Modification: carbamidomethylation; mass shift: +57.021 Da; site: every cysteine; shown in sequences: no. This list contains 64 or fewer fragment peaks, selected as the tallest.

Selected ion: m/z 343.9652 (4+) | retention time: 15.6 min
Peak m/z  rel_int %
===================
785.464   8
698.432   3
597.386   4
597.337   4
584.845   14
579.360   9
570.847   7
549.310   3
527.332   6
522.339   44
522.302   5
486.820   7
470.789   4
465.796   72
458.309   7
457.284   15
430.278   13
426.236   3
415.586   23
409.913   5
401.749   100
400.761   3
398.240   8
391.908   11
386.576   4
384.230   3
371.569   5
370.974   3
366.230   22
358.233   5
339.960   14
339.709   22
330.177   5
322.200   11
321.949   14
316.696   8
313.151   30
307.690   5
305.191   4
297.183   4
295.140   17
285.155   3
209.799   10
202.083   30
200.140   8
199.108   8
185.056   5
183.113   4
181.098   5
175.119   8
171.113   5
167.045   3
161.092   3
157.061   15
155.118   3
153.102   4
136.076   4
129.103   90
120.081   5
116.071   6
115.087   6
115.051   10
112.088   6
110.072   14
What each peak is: {"458.309": "y4", "358.233": "y6++", "401.749": "y7++", "465.796": "y8++", "522.339": "y9++", "579.360": "y10++", "386.576": "y10+++", "415.586": "y11+++", "330.177": "b3", "171.113": "y2-H2O", "597.386": "y5-NH3", "698.432": "y6-NH3", "785.464": "y7-NH3", "457.284": "y8-NH3++", "570.847": "y10-NH3++", "199.108": "b2-NH3", "313.151": "b3-NH3", "426.236": "b4-NH3", "339.709": "parent-NH3++++", "202.083": "SN internal", "112.088": "Imm-R-NH3", "339.960": "parent-NH3++++ M+1"}
Match: KSNIKSTRIRVA
Match confidence: 99%
Close rivals: none
PTMs: none
Formula: C58H109N21O17
Theoretical neutral mass: 1371.8310 Da
Matched intensity: 52%
Bond coverage: 7 of 11
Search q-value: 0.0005
Cleavage: one end was not made by the enzyme
Stretches of unproven order: T7-R8, I9-A12

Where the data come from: Taxon: Macrostomum lignano. Conditions of this sample: strain: DV1; material: tail tissue; extract: deglycosylated. Enzyme used for proteolysis: Lys-N. Run on Q Exactive, fragmented with HCD.